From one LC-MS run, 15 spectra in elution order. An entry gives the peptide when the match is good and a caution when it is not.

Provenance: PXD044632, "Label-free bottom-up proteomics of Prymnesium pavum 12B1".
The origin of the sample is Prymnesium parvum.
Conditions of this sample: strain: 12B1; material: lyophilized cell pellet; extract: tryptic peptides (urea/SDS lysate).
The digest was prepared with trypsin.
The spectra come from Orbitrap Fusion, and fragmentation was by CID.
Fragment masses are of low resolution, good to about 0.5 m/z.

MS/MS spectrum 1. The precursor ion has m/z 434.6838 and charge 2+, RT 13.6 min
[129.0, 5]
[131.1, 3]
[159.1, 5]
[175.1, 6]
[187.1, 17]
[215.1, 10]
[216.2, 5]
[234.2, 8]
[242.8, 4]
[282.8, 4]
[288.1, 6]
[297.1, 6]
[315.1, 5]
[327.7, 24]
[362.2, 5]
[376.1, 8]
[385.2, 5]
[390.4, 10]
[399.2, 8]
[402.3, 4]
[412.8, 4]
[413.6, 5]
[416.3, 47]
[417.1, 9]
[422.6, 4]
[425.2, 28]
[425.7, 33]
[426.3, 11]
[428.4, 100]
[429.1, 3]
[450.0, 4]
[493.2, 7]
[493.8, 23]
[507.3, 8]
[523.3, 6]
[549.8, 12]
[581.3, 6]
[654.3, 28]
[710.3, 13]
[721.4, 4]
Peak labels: 175.1: y1, 187.1: a2, 215.1: b2, 327.7: y5(2+), 362.2: b3, 376.1: y3, 425.7: p-H2O(2+), 493.2: b4, 507.3: y4, 654.3: y5
ID: DVM(+15.99)MSNR
Confidence: tentative
Could also be: DVMM(+15.99)SNR (doubtful)
The fragments leave the site open.

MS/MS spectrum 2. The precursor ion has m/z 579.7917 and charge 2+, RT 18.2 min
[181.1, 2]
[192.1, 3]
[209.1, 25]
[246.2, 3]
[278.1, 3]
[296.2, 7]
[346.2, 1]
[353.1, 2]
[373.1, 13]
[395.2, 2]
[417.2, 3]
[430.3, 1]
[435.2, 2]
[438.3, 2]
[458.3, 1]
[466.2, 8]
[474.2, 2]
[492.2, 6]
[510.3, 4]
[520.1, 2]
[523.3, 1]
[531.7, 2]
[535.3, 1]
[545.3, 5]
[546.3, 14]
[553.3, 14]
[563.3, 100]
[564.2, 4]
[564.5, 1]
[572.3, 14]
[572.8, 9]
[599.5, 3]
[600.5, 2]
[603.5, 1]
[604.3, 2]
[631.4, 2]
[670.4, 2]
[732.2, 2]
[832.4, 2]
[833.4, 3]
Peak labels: nothing assigned
ID: no reliable match

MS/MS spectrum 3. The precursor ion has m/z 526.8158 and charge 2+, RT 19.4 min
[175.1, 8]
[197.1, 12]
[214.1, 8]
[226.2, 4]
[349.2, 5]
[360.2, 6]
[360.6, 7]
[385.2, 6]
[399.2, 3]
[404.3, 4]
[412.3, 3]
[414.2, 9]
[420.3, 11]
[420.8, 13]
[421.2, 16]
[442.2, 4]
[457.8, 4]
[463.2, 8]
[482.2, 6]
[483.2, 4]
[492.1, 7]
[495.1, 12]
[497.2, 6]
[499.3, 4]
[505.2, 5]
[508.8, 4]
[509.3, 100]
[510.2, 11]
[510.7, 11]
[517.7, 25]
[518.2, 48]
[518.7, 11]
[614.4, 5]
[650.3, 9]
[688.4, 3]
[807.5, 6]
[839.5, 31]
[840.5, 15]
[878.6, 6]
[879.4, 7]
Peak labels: 175.1: y1, 197.1: b2-NH3, 214.1: b2, 420.3: y8(2+), 421.2: b4-H2O, 482.2: a5, 518.2: p-H2O(2+), 614.4: y6, 807.5: b8, 839.5: y8, 840.5: y8 isotope, 878.6: b9
ID: GRPQAVVVAR
Confidence: tentative

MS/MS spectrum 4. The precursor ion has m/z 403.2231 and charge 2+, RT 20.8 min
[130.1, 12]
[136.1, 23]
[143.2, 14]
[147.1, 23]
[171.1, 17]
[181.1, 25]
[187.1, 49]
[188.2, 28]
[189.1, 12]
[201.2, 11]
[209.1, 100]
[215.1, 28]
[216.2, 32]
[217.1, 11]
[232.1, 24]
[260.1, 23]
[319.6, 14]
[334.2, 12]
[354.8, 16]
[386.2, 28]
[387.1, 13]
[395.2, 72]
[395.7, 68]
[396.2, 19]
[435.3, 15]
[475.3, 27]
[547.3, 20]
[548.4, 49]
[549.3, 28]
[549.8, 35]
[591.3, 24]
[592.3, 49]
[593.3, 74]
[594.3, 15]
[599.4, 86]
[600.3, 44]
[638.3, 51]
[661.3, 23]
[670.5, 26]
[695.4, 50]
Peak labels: nothing assigned
ID: unassigned

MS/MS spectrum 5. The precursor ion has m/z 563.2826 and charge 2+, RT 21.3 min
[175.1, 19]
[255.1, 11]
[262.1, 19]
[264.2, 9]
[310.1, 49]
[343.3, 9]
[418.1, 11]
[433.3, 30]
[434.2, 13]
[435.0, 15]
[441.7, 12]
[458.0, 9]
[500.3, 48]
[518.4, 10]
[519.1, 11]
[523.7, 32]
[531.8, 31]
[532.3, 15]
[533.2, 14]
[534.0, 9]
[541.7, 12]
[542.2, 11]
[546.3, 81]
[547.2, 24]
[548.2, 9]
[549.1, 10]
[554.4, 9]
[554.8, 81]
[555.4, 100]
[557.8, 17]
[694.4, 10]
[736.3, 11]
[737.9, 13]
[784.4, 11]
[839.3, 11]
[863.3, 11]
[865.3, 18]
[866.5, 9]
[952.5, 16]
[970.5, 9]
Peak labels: 175.1: y1, 418.1: b3-NH3, 435.0: b3, 554.4: p-H2O(2+), 694.4: b5, 952.5: y8-NH3
ID: RMFVC(+57.02)SGLR
Confidence: tentative

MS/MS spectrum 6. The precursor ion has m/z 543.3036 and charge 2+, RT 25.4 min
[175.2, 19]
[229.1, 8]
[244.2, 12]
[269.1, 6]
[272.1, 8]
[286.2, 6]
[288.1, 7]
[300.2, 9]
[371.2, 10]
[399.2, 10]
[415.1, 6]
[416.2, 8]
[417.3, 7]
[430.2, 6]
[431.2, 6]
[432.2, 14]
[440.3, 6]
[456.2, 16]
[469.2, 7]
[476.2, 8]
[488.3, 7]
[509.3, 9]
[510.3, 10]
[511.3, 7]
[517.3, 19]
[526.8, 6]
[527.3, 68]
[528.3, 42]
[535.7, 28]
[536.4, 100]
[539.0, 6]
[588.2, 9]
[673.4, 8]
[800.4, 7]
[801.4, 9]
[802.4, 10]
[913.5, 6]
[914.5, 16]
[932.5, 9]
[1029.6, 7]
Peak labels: nothing assigned
ID: no peptide assigned

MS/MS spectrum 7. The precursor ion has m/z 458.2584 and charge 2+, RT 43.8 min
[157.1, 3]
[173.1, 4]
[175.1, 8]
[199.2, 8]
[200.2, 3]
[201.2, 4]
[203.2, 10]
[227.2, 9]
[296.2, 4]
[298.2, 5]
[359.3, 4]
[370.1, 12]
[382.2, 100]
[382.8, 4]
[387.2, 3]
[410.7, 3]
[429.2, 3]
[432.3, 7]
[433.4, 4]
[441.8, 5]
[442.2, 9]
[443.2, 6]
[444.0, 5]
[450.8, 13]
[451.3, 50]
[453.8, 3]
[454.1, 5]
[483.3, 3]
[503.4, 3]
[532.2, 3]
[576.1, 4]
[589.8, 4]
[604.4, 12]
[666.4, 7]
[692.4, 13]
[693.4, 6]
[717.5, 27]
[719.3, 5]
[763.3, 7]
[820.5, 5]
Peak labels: nothing assigned
ID: unassigned

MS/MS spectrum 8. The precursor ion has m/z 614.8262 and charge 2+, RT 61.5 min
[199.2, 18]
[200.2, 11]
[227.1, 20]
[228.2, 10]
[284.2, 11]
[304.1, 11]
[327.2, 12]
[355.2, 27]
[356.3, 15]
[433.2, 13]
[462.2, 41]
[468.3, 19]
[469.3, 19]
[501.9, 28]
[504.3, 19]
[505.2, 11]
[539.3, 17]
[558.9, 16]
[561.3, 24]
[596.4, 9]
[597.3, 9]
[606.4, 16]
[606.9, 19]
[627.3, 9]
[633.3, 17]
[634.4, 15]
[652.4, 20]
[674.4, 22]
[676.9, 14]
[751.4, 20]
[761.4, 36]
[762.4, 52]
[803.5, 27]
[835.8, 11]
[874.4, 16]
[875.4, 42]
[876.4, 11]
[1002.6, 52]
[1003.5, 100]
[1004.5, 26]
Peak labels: 304.1: y2, 433.2: y3, 539.3: b5, 561.3: y4, 803.5: y6
ID: LALQLEQEER
Confidence: tentative
Could also be: LLAQLEQEER (doubtful)
Two adjacent residues could be the other way round.

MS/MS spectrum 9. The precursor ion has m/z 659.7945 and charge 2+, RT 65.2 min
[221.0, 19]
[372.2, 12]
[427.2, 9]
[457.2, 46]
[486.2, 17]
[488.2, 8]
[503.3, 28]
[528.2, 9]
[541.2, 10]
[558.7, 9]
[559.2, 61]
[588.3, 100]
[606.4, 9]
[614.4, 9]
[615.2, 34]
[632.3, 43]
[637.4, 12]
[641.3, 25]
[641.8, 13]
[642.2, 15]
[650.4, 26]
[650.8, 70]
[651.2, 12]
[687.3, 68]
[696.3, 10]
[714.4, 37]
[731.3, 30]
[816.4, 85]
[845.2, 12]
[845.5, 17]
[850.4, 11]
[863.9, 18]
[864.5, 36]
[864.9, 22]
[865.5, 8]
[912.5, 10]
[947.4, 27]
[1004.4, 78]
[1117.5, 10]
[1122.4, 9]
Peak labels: nothing assigned
ID: unassigned

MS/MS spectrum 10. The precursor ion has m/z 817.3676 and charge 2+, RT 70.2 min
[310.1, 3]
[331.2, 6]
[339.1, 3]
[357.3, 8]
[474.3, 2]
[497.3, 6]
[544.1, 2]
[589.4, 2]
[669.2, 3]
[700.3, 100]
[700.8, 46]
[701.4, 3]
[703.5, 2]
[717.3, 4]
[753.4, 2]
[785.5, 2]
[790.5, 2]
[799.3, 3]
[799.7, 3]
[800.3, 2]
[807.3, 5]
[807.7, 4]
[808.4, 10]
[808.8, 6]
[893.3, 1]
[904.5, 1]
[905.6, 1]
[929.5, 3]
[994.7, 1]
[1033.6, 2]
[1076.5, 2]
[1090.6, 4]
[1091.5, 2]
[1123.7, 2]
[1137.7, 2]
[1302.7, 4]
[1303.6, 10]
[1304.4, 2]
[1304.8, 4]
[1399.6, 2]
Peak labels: 589.4: y5, 700.3: y13(2+), 808.4: p-H2O(2+), 1090.6: y10, 1091.5: y10 isotope, 1302.7: y12
ID: FSPPDGEDAEEITAR
Confidence: leaning

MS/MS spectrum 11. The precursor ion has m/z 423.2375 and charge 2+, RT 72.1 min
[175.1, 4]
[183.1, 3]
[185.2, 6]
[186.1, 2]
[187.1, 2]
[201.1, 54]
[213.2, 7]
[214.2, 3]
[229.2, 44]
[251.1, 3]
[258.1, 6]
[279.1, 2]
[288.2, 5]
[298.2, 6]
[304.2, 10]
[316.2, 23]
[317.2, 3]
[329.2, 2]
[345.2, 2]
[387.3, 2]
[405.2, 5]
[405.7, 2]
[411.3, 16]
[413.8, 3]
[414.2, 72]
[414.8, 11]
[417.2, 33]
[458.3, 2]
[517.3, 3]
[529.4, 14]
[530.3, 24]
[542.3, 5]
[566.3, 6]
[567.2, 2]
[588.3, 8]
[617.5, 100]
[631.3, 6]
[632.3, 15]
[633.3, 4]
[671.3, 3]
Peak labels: 175.1: y1, 201.1: a2, 229.2: b2, 288.2: a3, 298.2: b3-H2O, 304.2: y2, 316.2: b3, 411.3: b4-H2O, 414.2: p-H2O(2+), 417.2: y3, 530.3: y4, 542.3: b5, 617.5: y5, 671.3: b6
ID: DLSILER
Confidence: leaning

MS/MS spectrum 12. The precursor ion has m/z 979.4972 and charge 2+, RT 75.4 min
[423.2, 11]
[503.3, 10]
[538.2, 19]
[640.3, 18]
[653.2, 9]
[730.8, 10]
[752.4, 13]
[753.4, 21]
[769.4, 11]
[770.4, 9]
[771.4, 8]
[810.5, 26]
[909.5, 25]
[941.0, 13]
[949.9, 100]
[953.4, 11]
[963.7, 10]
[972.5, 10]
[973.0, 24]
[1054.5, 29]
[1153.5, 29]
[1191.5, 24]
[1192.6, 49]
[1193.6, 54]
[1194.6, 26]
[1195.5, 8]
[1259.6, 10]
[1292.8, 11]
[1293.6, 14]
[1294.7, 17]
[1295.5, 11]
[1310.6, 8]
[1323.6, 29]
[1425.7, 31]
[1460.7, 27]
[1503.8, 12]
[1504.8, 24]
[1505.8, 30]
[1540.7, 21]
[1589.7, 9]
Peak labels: nothing assigned
ID: unknown

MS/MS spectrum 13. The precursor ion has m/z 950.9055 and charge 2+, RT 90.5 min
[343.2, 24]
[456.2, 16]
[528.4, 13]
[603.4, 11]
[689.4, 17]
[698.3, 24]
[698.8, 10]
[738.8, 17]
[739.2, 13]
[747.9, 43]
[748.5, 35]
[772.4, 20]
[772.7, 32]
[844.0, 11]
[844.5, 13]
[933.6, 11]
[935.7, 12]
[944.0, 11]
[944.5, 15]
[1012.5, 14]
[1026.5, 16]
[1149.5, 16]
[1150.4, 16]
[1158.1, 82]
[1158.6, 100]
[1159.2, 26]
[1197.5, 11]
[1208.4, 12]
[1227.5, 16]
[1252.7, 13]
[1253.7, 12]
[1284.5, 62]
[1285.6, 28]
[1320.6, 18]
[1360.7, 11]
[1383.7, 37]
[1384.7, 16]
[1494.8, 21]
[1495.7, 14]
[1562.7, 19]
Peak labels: nothing assigned
ID: unknown

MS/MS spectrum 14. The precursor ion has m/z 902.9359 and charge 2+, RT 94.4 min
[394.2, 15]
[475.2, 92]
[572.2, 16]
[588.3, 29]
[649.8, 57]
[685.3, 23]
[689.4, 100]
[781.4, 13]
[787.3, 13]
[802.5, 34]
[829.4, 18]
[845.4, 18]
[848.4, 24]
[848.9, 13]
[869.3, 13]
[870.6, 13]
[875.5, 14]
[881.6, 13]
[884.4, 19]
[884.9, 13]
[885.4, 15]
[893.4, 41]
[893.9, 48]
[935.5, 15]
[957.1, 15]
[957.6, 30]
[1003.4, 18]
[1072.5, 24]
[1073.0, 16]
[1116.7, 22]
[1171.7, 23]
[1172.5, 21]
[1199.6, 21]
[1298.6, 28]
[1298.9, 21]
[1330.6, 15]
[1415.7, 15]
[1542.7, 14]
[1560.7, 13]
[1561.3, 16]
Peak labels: nothing assigned
ID: no peptide assigned

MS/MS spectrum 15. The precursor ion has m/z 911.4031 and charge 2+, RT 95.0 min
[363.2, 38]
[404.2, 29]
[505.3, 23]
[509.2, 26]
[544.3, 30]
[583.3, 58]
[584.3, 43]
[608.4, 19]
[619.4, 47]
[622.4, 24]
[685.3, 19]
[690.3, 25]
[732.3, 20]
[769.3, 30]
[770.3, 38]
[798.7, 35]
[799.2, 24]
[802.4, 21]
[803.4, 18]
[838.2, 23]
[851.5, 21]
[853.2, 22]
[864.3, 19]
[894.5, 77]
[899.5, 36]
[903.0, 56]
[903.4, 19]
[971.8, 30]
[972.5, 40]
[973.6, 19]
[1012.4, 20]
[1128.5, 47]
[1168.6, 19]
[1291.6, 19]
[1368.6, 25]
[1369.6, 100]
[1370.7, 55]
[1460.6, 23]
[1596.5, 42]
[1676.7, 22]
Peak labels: nothing assigned
ID: no confident match